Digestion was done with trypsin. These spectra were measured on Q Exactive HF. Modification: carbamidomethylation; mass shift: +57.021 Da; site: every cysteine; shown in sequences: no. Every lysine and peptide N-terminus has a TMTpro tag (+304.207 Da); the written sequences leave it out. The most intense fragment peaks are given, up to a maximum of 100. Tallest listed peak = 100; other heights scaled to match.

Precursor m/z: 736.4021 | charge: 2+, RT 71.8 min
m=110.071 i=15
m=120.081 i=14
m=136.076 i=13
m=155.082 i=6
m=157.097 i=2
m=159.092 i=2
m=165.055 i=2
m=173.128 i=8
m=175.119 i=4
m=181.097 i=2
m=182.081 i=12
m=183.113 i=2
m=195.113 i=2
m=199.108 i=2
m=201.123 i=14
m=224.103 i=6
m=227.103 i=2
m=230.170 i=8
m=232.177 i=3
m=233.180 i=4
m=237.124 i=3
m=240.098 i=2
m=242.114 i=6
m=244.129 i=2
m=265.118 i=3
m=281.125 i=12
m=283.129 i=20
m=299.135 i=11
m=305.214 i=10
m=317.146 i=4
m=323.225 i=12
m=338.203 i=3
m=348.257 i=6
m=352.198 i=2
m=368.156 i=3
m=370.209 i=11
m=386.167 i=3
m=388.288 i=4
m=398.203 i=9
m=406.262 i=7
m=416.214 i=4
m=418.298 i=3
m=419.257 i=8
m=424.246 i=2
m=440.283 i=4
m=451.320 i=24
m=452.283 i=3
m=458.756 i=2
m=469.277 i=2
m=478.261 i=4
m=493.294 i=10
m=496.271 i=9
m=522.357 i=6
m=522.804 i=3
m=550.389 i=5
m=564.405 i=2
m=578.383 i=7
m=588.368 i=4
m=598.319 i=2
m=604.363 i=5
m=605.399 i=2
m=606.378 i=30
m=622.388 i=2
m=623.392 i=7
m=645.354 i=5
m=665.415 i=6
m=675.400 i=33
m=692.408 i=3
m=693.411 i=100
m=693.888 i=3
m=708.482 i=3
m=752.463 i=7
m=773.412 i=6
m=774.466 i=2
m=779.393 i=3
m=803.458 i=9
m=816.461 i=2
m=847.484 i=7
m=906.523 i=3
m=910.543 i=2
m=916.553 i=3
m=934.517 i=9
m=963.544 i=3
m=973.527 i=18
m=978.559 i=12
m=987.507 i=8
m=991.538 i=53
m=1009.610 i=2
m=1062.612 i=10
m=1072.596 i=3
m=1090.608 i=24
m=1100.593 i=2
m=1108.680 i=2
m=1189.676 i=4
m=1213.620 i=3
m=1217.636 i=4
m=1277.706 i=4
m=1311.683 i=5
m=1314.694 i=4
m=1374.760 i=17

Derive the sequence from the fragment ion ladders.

Precursor record: m/z 736.4021 | charge 2+ | neutral mass 1470.790 Da.

Start at 19.018 (water plus a proton) and follow the y series from the C-terminus:
y1 182.081: +163.063 = Y
y2 283.129: +101.048 = T
y 779.393: +496.264 = an unread stretch
How far from the last y ion to MH+? 692.40 = an unread stretch

Reading the b ions from the N-terminus, with a proton (1.007) as the start:
b1 406.262: +405.255 = T with the terminal +304.21
b2 493.294: +87.032 = S
b3 606.378: +113.084 = L/I
b4 693.411: +87.033 = S
b6 847.484: +154.073 = tentatively G + P, order unknown
b7 934.517: +87.033 = S
b8 991.538: +57.021 = G
b9 1090.608: +99.070 = V
b10 1189.676: +99.068 = V
The whole peptide (MH+ - H2O) lies 264.11 above the last b ion, matching tentatively T + Y, order unknown

The steps fix TSLS{154.073}SGVVTY, where a mass stands for residues that they leave open. I and L are not distinguished.

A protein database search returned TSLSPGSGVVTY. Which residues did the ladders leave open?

PG accounts for the 154.073 gap (calc. 154.074).
The peptide's calculated mass is 1470.789 Da.

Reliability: secure, 99%
Peak identities: Y immonium = 136.076, internal PG = 155.082, internal GV = 157.097, internal SL-CO = 173.128, y1 = 182.081, internal SL-H2O = 183.113, internal SL = 201.123, internal SPG-H2O = 224.103, internal SPG = 242.114, internal SGV = 244.129, y2-H2O = 265.118, y2 = 283.129, internal PGSG = 299.135, intact tag = 305.214, internal PGSGV = 398.203, b1 = 406.262, b2 = 493.294, a3 = 578.383, b3-H2O = 588.368, b3 = 606.378, a4 = 665.415, b4-H2O = 675.400, b4 = 693.411, y8 = 779.393, b6 = 847.484, a7 = 906.523, b7 = 934.517, a8 = 963.544, b8-H2O = 973.527, b8 = 991.538, a9 = 1062.612, b9-H2O = 1072.596, b9 = 1090.608, b10 = 1189.676